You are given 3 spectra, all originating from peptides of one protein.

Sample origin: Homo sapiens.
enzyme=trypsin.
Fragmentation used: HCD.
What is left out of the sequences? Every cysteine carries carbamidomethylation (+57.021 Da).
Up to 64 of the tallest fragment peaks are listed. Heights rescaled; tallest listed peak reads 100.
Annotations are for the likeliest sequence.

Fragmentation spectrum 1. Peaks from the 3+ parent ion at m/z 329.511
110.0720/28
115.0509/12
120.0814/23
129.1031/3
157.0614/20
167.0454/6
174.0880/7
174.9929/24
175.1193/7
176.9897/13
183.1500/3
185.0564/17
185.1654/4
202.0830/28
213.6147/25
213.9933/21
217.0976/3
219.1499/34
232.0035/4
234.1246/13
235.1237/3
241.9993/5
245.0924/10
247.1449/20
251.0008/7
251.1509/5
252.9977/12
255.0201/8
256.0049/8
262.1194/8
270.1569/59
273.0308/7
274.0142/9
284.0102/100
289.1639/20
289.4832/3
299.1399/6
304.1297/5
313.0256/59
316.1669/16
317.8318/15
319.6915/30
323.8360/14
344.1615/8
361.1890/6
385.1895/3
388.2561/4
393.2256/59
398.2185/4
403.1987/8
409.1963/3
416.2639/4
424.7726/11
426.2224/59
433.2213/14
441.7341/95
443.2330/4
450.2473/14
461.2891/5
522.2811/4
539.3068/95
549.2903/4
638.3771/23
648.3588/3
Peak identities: 110.0720 imm. H, 120.0814 imm. F, 174.0880 a2, 175.1193 y1, 185.0564 b2-NH3, 202.0830 b2, 213.6147 y3++, 219.1499 internal FV-CO, 234.1246 internal NF-CO, 247.1449 internal FV, 251.1509 internal LH, 262.1194 internal NF, 270.1569 y4++, 289.1639 y2, 319.6915 y5++, 323.8360 precursor-NH3+++, 361.1890 internal NFV, 393.2256 y6++, 409.1963 y3-NH3, 426.2224 y3, 441.7341 y7-NH3++, 450.2473 y7++, 522.2811 y4-NH3, 539.3068 y4, 638.3771 y5
Possible sequences:
  SNFVLHNR (very strong, 99%)

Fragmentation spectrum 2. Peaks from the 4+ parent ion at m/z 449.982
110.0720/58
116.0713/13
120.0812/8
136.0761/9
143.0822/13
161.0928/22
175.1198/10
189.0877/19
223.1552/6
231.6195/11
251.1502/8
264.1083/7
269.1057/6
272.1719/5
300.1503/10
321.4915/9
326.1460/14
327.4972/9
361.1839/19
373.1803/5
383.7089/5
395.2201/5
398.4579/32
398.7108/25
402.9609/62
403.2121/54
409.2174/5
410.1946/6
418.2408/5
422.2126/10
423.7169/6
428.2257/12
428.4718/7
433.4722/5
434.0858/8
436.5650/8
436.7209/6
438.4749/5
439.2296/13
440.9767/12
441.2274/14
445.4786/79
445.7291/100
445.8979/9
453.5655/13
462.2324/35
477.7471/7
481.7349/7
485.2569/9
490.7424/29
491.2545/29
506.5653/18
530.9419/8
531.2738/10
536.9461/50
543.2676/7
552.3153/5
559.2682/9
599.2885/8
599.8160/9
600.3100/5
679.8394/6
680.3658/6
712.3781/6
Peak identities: 110.0720 imm. H, 161.0928 a2, 175.1198 y1, 189.0877 b2, 223.1552 internal HL-CO, 231.6195 y4++, 251.1502 internal HL, 269.1057 internal HM, 300.1503 y5++, 326.1460 b3, 327.4972 y8+++, 361.1839 y3, 373.1803 y9+++, 402.9609 y13++++, 403.2121 y13++++ 13C, 409.2174 b7++, 422.2126 y7++, 428.2257 y14++++, 439.2296 b4, 445.4786 precursor-H2O++++, 445.7291 precursor-NH3++++, 445.8979 b11+++, 453.5655 y11+++, 462.2324 y4, 477.7471 b8++, 481.7349 y8-H2O++, 490.7424 y8++, 491.2545 y12+++, 536.9461 y13+++, 543.2676 b9++, 552.3153 b5, 559.2682 y9++, 599.2885 y5, 599.8160 b10++, 679.8394 y11++, 680.3658 b6, 712.3781 y6
Possible sequences:
  STHLLQHHMIHTGER (very strong, 99%)

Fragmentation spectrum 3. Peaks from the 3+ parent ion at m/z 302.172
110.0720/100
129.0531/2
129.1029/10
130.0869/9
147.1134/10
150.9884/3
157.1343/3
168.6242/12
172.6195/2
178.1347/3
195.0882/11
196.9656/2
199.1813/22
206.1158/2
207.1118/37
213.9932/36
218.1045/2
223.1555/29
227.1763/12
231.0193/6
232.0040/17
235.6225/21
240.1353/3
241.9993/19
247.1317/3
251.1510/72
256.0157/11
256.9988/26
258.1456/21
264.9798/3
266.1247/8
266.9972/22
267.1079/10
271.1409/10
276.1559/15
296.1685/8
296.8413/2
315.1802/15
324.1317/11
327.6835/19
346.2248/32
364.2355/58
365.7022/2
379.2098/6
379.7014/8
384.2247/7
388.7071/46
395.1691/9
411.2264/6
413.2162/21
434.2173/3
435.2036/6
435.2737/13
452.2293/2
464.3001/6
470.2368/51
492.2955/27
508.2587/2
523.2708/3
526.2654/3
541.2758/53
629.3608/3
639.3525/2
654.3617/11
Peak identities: 110.0720 imm. H, 129.1029 y1-H2O, 130.0869 y1-NH3, 147.1134 y1, 195.0882 internal GH, 199.1813 internal LL-CO, 207.1118 y3++, 223.1555 a2, 227.1763 internal LL, 235.6225 y4++, 251.1510 b2, 258.1456 y2-H2O, 266.1247 internal AGH, 267.1079 internal HE, 271.1409 y5++, 276.1559 y2, 296.1685 precursor-H2O+++, 315.1802 b6++, 324.1317 internal GHE, 327.6835 y6++, 346.2248 b3-H2O, 364.2355 b3, 379.2098 internal LAGH, 379.7014 b7++, 384.2247 y7++, 395.1691 internal AGHE, 413.2162 y3, 435.2737 b4, 452.2293 y4-H2O, 464.3001 a5, 470.2368 y4, 492.2955 b5, 541.2758 y5, 629.3608 b6, 654.3617 y6
Possible sequences:
  HLLAGHEK (very strong, 99%)

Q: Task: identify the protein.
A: Zinc finger protein 264 (ZNF264, O43296).

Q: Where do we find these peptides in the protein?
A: HLLAGHEK (216-223), STHLLQHHMIHTGER (243-257), SNFVLHNR (300-307).

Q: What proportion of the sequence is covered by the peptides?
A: The protein has 627 residues and they cover 31 of them (5%).